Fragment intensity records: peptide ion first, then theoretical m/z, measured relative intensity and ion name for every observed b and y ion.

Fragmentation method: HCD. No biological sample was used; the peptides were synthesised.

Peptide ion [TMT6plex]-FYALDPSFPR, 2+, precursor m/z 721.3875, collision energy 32
175.119:20 (y1)
272.172:30 (y2)
377.239:80 (b1)
540.302:50 (b2)
603.325:999 (y5)
611.339:60 (b3)
724.423:40 (b4)
839.450:709 (b5)
902.473:20 (y8)
1023.535:20 (b7)
1065.536:30 (y9)
1170.603:10 (b8)

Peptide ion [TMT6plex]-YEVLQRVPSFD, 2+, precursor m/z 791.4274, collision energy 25
281.113:60 (y2)
393.234:140 (b1)
465.198:549 (y4)
509.798:250 (b6++)
522.276:200 (b2)
559.332:529 (b7++)
607.858:80 (b8++)
621.345:130 (b3)
651.374:170 (b9++)
720.367:120 (y6)
724.909:999 (b10++)
734.429:290 (b4)
862.487:90 (b5)
961.510:170 (y8)
1060.579:130 (y9)
1117.657:160 (b7)
1189.621:120 (y10)

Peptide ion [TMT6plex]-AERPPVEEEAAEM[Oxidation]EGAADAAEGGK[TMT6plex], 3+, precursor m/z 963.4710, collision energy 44
301.207:343 (b1)
376.276:468 (y1)
430.250:385 (b2)
433.297:312 (y2)
440.266:52 (b6++)
490.319:999 (y3)
504.787:187 (b7++)
586.351:354 (b3)
619.361:468 (y4)
633.830:833 (b9++)
669.349:572 (b10++)
683.404:52 (b4)
690.398:343 (y5)
704.867:343 (b11++)
761.435:437 (y6)
769.388:416 (b12++)
876.462:187 (y7)
879.525:62 (b6)
947.500:114 (y8)
1008.568:146 (b7)
1075.558:73 (y10)
1137.610:114 (b8)
1266.653:208 (b9)
1337.690:73 (b10)
1408.727:73 (b11)
1537.770:94 (b12)

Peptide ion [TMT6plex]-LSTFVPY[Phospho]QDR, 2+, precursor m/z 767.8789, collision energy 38
175.119:999 (y1)
290.146:110 (y2)
343.254:629 (b1)
379.647:10 (y5++)
418.204:80 (y3)
430.286:300 (b2)
531.334:360 (b3)
678.402:839 (b4)
758.287:629 (y5)
777.471:889 (b5)
857.355:190 (y6)
1004.424:150 (y7)
1105.471:130 (y8)
1117.553:30 (b7)
1192.503:330 (y9)
1360.639:140 (b9)

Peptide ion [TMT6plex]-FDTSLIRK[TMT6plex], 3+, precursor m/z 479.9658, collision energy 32
376.276:272 (y1)
473.816:999 (y6++)
492.266:545 (b2)
531.811:91 (b7++)
680.345:272 (b4)
793.429:182 (b5)

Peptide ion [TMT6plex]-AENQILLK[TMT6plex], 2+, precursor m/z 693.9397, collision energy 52
301.207:999 (b1)
376.276:539 (y1)
430.250:989 (b2)
489.360:250 (y2)
544.293:939 (b3)
602.444:120 (y3)
672.351:909 (b4)
785.435:100 (b5)
898.520:30 (b6)

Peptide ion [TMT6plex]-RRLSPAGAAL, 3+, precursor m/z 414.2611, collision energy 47
132.102:999 (y1)
193.639:20 (b1++)
203.139:150 (y2)
271.690:110 (b2++)
371.748:60 (b4++)
386.271:100 (b1)
420.274:140 (b5++)
455.793:340 (b6++)
484.304:380 (b7++)
519.822:30 (b8++)
542.372:30 (b2)
967.600:30 (b7)

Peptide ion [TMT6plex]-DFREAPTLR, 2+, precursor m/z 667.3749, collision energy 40
175.119:769 (y1)
288.203:60 (y2)
345.197:250 (b1)
389.208:30 (b4++)
421.746:30 (y7++)
424.727:30 (b5++)
486.303:140 (y4)
492.266:50 (b2)
495.280:999 (y8++)
523.777:60 (b7++)
557.341:270 (y5)
580.319:60 (b8++)
648.367:50 (b3)
686.383:190 (y6)
777.409:20 (b4)
848.446:30 (b5)
945.499:20 (b6)
989.553:50 (y8)
1046.547:50 (b7)

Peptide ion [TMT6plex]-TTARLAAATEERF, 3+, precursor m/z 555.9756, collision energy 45
166.086:339 (y1)
226.119:302 (y3++)
322.187:848 (y2)
330.206:905 (b4++)
331.218:490 (b1)
422.266:245 (b6++)
432.266:961 (b2)
451.230:999 (y3)
457.785:509 (b7++)
493.303:509 (b8++)
503.303:698 (b3)
543.827:528 (b9++)
580.273:170 (y4)
608.348:584 (b10++)
672.870:302 (b11++)
752.357:396 (y6)
823.394:509 (y7)
894.432:490 (y8)
1007.516:245 (y9)
1163.617:75 (y10)

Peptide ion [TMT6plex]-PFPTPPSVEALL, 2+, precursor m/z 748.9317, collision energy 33
132.102:30 (y1)
245.186:130 (y2)
316.223:10 (y3)
474.291:150 (b2)
571.344:10 (b3)
672.392:999 (b4)
825.472:50 (y8)
953.529:200 (b7)
1052.598:130 (b8)
1181.640:130 (b9)
1252.677:240 (b10)